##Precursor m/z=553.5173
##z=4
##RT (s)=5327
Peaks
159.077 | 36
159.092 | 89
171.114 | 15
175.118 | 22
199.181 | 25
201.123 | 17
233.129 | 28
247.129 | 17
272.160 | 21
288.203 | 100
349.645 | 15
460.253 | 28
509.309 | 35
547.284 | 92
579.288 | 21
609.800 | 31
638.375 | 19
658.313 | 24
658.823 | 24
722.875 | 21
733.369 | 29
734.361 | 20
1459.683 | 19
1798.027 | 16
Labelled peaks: [(288.203, "y(2)"), (547.284, "y(5)"), (159.092, "Imm-W"), (159.077, "b(2)"), (609.800, "b(11)++"), (733.369, "y(6)"), (460.253, "y(4)"), (658.313, "b(12)++"), (175.118, "y(1)"), (272.160, "b(3)"), (734.361, "b(7)-H2O"), (1459.683, "y(12)")]
Proposed sequence: SALLDDHLHSEPYWSGDLR
Assignment confidence: confident
PTMs: none | Chemical formula: C98H143N27O32 | Error: +0.4 ppm | Bond coverage: 10 of 18 | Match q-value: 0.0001

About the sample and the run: The material is from Mus musculus. The protein sample was treated with trypsin for digestion. The spectra come from Orbitrap Exploris 480, and fragmentation was by HCD.